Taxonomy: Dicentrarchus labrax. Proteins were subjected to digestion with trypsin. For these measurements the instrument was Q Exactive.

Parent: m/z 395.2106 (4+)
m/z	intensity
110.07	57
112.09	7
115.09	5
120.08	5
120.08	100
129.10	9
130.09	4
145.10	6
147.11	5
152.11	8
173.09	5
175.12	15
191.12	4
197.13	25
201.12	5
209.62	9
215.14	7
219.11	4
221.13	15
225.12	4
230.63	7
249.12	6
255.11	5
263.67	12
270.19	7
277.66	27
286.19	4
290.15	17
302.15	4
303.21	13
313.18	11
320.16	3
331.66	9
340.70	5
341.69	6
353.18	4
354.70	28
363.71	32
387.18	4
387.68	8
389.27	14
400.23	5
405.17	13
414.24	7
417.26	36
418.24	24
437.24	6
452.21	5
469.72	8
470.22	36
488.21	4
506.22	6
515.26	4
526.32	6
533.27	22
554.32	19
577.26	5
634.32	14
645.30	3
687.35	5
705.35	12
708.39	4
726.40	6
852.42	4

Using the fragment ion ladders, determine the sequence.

The 4+ precursor ion, m/z 395.2106, has neutral mass 1576.813 Da.

From a start of water plus a proton (19.018), the y ions read from the C-terminal end:
y1 147.11: +128.09 = K
y2 303.21: +156.10 = R
y3 418.24: +115.03 = D
y4 533.27: +115.03 = D
y5 634.32: +101.05 = T
y6 705.35: +71.03 = A
y7 852.42: +147.07 = F
From: last y ion; to: whole peptide (MH+); difference: 725.40 = a gap that this step does not resolve

b ladder, read from the N-terminal end, beginning with a proton (1.007):
b2 270.19: +269.18 = a gap that could be L/I + R
b3 417.26: +147.07 = F
b4 554.32: +137.06 = H
b6 726.40: +172.08 = a gap that could be A + T

Together the steps give (269.18 Da)FH(172.08 Da)FATDDRK, with each open stretch written as its mass.

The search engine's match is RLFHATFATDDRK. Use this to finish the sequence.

269.18: RL, 269.185 by calculation
172.08: AT, 172.085 by calculation
Peptide mass: 1576.811 Da (calculated).

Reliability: 0.99
Fragment matches:
110.07,H immonium
112.09,R-NH3 immonium
120.08,F immonium
129.10,y1-H2O
130.09,y1-NH3
145.10,AT-CO internal
147.11,y1
152.11,y2 2+
173.09,AT internal
191.12,FA-CO internal
209.62,y3 2+
219.11,FA internal
221.13,TF-CO internal
249.12,TF internal
270.19,b2
277.66,b4 2+
286.19,y2-NH3
302.15,ATF-H2O internal
303.21,y2
313.18,b5 2+
320.16,ATF internal
353.18,y6 2+
354.70,b6-H2O 2+
363.71,b6 2+
389.27,a3
400.23,b3-NH3
417.26,b3
418.24,y3
437.24,b7 2+
488.21,TDDR internal
515.26,y4-H2O
526.32,a4
533.27,y4
554.32,b4
634.32,y5
687.35,y6-H2O
705.35,y6
708.39,b6-H2O
726.40,b6
852.42,y7